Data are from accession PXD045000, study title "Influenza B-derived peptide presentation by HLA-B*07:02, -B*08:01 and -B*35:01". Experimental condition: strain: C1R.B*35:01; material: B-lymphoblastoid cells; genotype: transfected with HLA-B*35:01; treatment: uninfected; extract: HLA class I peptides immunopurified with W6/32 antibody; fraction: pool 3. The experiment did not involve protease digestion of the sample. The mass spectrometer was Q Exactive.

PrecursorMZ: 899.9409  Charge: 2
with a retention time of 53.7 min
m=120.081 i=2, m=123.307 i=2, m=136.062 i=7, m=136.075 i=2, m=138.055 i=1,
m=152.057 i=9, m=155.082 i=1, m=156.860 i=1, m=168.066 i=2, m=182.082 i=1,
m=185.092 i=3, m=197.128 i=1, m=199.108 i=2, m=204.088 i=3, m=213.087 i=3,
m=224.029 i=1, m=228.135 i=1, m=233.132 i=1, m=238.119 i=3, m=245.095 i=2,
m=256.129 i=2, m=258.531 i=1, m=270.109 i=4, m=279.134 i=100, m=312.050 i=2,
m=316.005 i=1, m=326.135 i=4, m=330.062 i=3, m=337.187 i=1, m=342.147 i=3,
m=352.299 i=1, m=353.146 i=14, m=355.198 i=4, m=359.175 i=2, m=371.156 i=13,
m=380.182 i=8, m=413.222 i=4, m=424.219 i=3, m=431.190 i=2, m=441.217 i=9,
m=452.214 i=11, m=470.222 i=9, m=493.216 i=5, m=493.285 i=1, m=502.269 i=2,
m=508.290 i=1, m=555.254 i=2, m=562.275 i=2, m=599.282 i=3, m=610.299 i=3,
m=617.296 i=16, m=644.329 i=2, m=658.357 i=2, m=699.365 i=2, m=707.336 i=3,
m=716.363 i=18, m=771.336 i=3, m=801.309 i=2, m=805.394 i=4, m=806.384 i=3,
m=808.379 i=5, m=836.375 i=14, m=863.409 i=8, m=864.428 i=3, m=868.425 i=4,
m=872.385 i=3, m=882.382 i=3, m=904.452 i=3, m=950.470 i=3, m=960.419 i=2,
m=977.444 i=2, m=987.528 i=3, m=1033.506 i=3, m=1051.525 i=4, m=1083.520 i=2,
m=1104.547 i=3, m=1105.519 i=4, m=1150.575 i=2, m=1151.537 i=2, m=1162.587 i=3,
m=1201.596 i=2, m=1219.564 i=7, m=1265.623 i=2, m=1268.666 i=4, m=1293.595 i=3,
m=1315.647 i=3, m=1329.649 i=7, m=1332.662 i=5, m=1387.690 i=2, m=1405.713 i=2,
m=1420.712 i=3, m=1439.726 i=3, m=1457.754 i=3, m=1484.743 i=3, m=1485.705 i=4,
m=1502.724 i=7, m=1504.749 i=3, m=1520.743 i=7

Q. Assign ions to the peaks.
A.
182.082: y1
279.134: y2
380.182: y3
1083.520: y9
1329.649: y11
213.087: b2
270.109: b3
371.156: b4
470.222: b5
617.296: b6
716.363: b7
863.409: b8
977.444: b9
1219.564: b11
610.299: b11++
1332.662: b12
1520.743: b14
353.146: b4-H2O
452.214: b5-H2O
599.282: b6-H2O
960.419: b9-NH3
1268.666: b12-CH4SO
1315.647: b12-NH3
1502.724: b14-H2O
185.092: a2
155.082: int(PG)
199.108: int(TP)
228.135: int(NI)
238.119: int(PGT-H2O)
256.129: int(PGT)
355.198: int(PGTV)
502.269: int(PGTVF)
120.081: imm. F
136.075: imm. Y

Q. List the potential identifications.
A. DPGTVFVM[Oxidation]NKNISTPY (confidence 99%)

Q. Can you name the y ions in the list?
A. y1, y2, y3, y9 and y11.

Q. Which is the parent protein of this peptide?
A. Large ribosomal subunit protein mL39 (MRPL39, Q9NYK5), residues 74 to 89.

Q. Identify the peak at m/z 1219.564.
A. The ion at m/z 1219.564 is b11, corresponding to the first 11 residues (DPGTVFVMNKN), charge 1+.